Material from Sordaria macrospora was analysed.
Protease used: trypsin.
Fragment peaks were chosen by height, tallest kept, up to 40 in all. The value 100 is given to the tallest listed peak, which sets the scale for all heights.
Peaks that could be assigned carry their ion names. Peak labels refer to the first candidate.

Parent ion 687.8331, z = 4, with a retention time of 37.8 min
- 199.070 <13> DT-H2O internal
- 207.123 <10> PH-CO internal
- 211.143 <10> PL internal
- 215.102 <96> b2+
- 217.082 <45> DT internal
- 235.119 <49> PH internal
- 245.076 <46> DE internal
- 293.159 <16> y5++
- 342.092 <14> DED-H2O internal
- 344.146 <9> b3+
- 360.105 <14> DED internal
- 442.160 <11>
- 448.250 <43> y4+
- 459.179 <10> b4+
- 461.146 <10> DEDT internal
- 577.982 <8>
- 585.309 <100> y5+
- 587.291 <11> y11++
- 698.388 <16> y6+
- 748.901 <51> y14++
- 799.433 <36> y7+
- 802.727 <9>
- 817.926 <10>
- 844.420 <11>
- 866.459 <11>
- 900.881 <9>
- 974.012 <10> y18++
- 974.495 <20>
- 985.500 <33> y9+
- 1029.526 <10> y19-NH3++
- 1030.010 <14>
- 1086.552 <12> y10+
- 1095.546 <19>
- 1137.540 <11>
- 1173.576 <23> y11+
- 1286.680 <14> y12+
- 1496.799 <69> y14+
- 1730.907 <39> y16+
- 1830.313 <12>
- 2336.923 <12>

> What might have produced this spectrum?
VDEDTNQDTPHPLLSTGETIHSSVR [confident]

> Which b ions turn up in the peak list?
b2, b3 and b4.

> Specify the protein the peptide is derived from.
T6SS Phospholipase effector Tle1-like catalytic domain-containing protein (SMACR_02051, A0A8S8ZWN8), residues 549 to 573.